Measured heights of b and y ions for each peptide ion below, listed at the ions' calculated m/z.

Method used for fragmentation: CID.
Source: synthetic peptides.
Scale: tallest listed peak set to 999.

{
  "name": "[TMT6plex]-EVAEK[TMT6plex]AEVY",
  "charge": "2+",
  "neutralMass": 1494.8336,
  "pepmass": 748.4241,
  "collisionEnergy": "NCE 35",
  "peakList": {"359.213": [80, "b1"], "458.281": [50, "b2"], "508.313": [110, "b5^2"], "529.318": [60, "b3"], "543.832": [150, "b6^2"], "608.353": [999, "b7^2"], "657.887": [460, "b8^2"], "658.361": [240, "b4"], "838.487": [70, "y5"], "967.530": [40, "y6"], "1038.567": [80, "y7"], "1137.635": [70, "y8"]}
}

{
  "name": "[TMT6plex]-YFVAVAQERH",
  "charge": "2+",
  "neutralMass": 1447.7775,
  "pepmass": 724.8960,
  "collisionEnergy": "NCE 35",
  "peakList": {"312.178": [80, "y2"], "393.234": [230, "b1"], "405.714": [10, "y7^2"], "441.220": [20, "y3"], "540.302": [240, "b2"], "569.279": [50, "y4"], "639.370": [290, "b3"], "640.316": [240, "y5"], "647.361": [999, "b9^2"], "710.407": [210, "b4"], "739.385": [90, "y6"], "809.476": [210, "b5"], "810.422": [400, "y7"], "880.513": [130, "b6"], "909.490": [180, "y8"], "1008.572": [80, "b7"], "1056.558": [260, "y9"], "1137.614": [150, "b8"], "1293.715": [130, "b9"]}
}

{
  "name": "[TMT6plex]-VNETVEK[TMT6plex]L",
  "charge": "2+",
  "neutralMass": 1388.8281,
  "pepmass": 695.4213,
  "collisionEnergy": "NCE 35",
  "peakList": {"329.239": [290, "b1"], "443.282": [160, "b2"], "489.360": [559, "y2"], "531.306": [20, "y7^2"], "572.324": [519, "b3"], "618.402": [420, "y3"], "629.874": [999, "b7^2"], "673.372": [949, "b4"], "717.471": [200, "y4"], "772.440": [270, "b5"], "818.518": [500, "y5"], "901.483": [529, "b6"], "947.561": [160, "y6"], "1061.604": [689, "y7"]}
}

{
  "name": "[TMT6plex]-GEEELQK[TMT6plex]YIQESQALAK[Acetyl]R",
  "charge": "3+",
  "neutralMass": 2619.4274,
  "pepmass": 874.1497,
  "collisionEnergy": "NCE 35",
  "peakList": {"287.192": [40, "b1"], "345.224": [40, "y2"], "416.234": [220, "b2"], "472.762": [40, "y8^2"], "529.346": [100, "y4"], "536.791": [10, "y9^2"], "545.277": [290, "b3"], "593.333": [20, "y10^2"], "600.383": [220, "y5"], "636.864": [889, "b7^2"], "674.319": [470, "b4"], "674.865": [40, "y11^2"], "718.395": [909, "b8^2"], "728.441": [120, "y6"], "774.937": [979, "b9^2"], "787.404": [150, "b5"], "815.473": [569, "y7"], "838.967": [909, "b10^2"], "853.494": [649, "y12^2"], "903.488": [609, "b11^2"], "915.462": [290, "b6"], "917.523": [350, "y13^2"], "944.516": [310, "y8"], "947.004": [300, "b12^2"], "974.065": [509, "y14^2"], "1011.033": [789, "b13^2"], "1038.586": [390, "y15^2"], "1046.552": [759, "b14^2"], "1072.575": [500, "y9"], "1103.094": [999, "b15^2"], "1138.612": [490, "b16^2"], "1167.629": [140, "y17^2"], "1185.659": [390, "y10"], "1223.665": [799, "b17^2"], "1272.720": [10, "b7"], "1348.722": [270, "y11"], "1435.783": [50, "b8"], "1548.867": [90, "b9"], "1676.926": [60, "b10"], "1805.969": [20, "b11"]}
}

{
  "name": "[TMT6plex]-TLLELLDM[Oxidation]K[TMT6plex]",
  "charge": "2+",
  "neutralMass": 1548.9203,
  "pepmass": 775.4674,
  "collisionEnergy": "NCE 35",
  "peakList": {"444.302": [182, "b2"], "523.311": [545, "y2"], "557.386": [182, "b3"], "638.338": [182, "y3"], "686.429": [363, "b4"], "751.422": [182, "y4"], "799.513": [272, "b5"], "864.506": [182, "y5"], "912.597": [272, "b6"], "993.549": [182, "y6"], "1027.624": [999, "b7"], "1106.633": [91, "y7"]}
}

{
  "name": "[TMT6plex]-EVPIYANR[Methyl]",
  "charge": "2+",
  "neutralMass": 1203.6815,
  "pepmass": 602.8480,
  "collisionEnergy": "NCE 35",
  "peakList": {"189.135": [20, "y1"], "269.143": [10, "y4^2"], "359.213": [70, "b1"], "374.215": [60, "y3"], "458.281": [759, "b2"], "537.278": [80, "y4"], "555.334": [70, "b3"], "650.362": [50, "y5"], "668.418": [559, "b4"], "747.415": [999, "y6"], "831.481": [310, "b5"], "846.483": [509, "y7"], "902.518": [230, "b6"], "1016.561": [270, "b7"]}
}

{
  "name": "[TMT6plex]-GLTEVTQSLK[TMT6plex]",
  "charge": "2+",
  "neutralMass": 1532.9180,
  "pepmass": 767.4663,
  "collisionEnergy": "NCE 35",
  "peakList": {"287.192": [170, "b1"], "376.276": [559, "y1"], "400.276": [320, "b2"], "489.360": [330, "y2"], "501.323": [270, "b3"], "576.392": [649, "y3"], "630.366": [969, "b4"], "704.450": [340, "y4"], "729.434": [769, "b5"], "805.498": [999, "y5"], "830.482": [320, "b6"], "904.567": [589, "y6"], "958.541": [360, "b7"], "1033.609": [330, "y7"], "1045.573": [340, "b8"], "1134.657": [500, "y8"], "1158.657": [220, "b9"], "1247.741": [90, "y9"]}
}

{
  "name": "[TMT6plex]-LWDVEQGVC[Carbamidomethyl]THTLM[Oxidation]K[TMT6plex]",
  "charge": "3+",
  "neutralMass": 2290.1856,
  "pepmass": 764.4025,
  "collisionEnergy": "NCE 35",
  "peakList": {"343.254": [20, "b1"], "376.276": [40, "y1"], "437.755": [20, "y5^2"], "488.278": [10, "y6^2"], "523.311": [30, "y2"], "529.334": [60, "b2"], "568.294": [20, "y7^2"], "636.395": [50, "y3"], "644.361": [110, "b3"], "646.339": [30, "y9^2"], "737.443": [509, "y4"], "743.429": [999, "b4"], "777.882": [50, "b11^2"], "824.423": [90, "y12^2"], "828.406": [100, "b12^2"], "872.472": [70, "b5"], "874.502": [40, "y5"], "884.948": [40, "b13^2"], "958.466": [30, "b14^2"], "974.977": [20, "y14^2"], "975.549": [40, "y6"], "1000.530": [40, "b6"], "1057.552": [50, "b7"], "1135.580": [20, "y7"], "1156.620": [50, "b8"], "1316.651": [20, "b9"], "1417.698": [20, "b10"]}
}

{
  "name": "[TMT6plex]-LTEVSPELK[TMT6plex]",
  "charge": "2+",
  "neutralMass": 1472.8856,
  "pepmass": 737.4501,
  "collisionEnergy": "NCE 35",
  "peakList": {"343.254": [310, "b1"], "358.231": [10, "y4^2"], "376.276": [320, "y1"], "401.747": [10, "y5^2"], "444.302": [180, "b2"], "489.360": [519, "y2"], "573.345": [939, "b3"], "618.402": [60, "y3"], "672.413": [669, "b4"], "715.455": [999, "y4"], "759.445": [669, "b5"], "802.487": [929, "y5"], "856.498": [10, "b6"], "901.556": [509, "y6"], "985.540": [360, "b7"], "1030.598": [210, "y7"], "1098.624": [180, "b8"], "1131.646": [559, "y8"]}
}

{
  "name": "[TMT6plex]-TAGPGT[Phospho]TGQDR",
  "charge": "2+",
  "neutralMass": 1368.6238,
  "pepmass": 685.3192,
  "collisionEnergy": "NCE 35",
  "peakList": {"290.146": [30, "y2"], "331.218": [60, "b1"], "402.255": [120, "b2"], "418.204": [20, "y3"], "456.185": [999, "y8^2"], "459.276": [150, "b3"], "475.226": [100, "y4"], "484.695": [40, "y9^2"], "520.214": [30, "y10^2"], "556.329": [10, "b4"], "576.274": [589, "y5"], "613.351": [150, "b5"], "757.288": [10, "y6"], "794.365": [30, "b6"], "814.309": [30, "y7"], "895.412": [10, "b7"], "911.362": [70, "y8"], "968.383": [90, "y9"], "1039.420": [60, "y10"], "1080.492": [40, "b9"], "1195.519": [150, "b10"]}
}